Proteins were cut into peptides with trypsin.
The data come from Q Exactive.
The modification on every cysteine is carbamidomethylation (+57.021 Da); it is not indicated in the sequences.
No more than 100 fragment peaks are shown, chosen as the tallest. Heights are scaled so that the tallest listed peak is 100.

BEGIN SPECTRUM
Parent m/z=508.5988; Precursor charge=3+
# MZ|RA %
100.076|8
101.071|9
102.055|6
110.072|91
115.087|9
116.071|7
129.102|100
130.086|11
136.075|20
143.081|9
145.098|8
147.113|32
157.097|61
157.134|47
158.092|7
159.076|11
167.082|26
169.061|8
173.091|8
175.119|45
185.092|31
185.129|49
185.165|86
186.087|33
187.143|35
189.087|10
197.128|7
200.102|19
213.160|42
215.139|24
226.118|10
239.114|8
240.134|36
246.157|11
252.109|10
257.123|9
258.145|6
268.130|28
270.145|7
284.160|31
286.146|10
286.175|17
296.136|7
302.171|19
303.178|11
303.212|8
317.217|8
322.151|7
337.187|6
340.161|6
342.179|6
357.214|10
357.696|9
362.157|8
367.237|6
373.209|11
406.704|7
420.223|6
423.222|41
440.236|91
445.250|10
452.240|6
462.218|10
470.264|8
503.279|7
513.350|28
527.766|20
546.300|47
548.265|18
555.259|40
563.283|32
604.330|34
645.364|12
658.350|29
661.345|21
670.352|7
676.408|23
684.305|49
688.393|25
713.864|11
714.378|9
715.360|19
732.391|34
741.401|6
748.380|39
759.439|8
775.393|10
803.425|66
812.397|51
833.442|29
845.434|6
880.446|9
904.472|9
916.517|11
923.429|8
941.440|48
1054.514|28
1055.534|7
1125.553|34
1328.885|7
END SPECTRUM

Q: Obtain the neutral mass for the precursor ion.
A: The m/z less the proton mass (1.00728), all multiplied by 3, is 1522.775 Da.

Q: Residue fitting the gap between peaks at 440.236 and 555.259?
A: The difference is 115.023, which corresponds to aspartate (D), residue mass 115.027.

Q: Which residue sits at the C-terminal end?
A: R, arginine.

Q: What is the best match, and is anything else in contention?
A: PSTIALEKEDHQR
Estimated confidence: 0.99
Close rivals: -

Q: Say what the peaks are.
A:
* 101.07 = immonium Q
* 102.06 = immonium E
* 110.07 = immonium H
* 157.10 = a(2)
* 158.09 = y(1)-NH3
* 167.08 = b(2)-H2O
* 175.12 = y(1)
* 185.09 = b(2)
* 258.15 = a(3)
* 268.13 = b(3)-H2O
* 284.16 = int. STI-H2O
* 286.15 = y(2)-NH3
* 286.18 = int. TIA
* 302.17 = int. STI
* 303.18 = y(2)
* 373.21 = int. STIA
* 406.70 = y(6)²⁺
* 440.24 = y(3)
* 462.22 = y(7)-H2O²⁺
* 470.26 = b(5)
* 527.77 = y(8)²⁺
* 555.26 = y(4)
* 563.28 = y(9)²⁺
* 661.35 = y(11)-H2O²⁺
* 670.35 = y(11)²⁺
* 684.31 = y(5)
* 713.86 = y(12)²⁺
* 812.40 = y(6)
* 923.43 = y(7)-H2O
* 941.44 = y(7)
* 1054.51 = y(8)
* 1125.55 = y(9)

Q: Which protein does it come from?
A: Sterol 24-C-methyltransferase erg-4 (erg-4, Q9P3R1), residues 2 to 14.